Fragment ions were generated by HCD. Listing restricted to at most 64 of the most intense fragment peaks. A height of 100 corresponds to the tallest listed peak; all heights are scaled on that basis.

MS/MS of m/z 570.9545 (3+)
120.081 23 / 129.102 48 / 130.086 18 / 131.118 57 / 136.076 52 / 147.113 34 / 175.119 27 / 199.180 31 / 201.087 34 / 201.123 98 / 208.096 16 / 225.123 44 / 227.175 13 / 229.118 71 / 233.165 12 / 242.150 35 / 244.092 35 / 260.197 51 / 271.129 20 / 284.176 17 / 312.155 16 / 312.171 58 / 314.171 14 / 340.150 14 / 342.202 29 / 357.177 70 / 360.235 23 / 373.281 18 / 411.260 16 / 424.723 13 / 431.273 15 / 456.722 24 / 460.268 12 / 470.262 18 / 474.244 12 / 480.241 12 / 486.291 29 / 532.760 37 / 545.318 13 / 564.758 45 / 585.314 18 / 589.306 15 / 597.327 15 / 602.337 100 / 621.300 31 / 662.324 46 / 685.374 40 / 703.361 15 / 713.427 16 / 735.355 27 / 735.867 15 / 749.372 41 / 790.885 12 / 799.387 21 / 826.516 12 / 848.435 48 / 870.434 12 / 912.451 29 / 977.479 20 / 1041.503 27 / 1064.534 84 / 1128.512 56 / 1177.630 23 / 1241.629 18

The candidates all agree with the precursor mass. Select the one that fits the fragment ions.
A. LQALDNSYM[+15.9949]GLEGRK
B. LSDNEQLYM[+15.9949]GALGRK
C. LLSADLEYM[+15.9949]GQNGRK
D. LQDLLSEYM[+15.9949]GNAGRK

Candidate D. b and y ions matched to peaks: 5 for A, 4 for B, 5 for C and 15 for D.

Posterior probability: 99%
Ion assignments:
129.10 → y1-H2O
130.09 → y1-NH3
136.08 → Imm-Y
147.11 → y1
225.12 → b2-NH3
242.15 → b2
340.15 → b3-NH3
342.20 → internal DLL
357.18 → b3
360.24 → y3
424.72 → y8-CH4SO²⁺
431.27 → y4
456.72 → y8²⁺
470.26 → b4
532.76 → y10-CH4SO²⁺
545.32 → y5
564.76 → y10²⁺
585.31 → y6-NH3
589.31 → y11-CH4SO²⁺
602.34 → y6
621.30 → y11²⁺
685.37 → y7-CH4SO
703.36 → y13-CH4SO²⁺
735.36 → y13²⁺
749.37 → y7
799.39 → y14²⁺
848.44 → y8-CH4SO
977.48 → y9-CH4SO
1128.51 → y10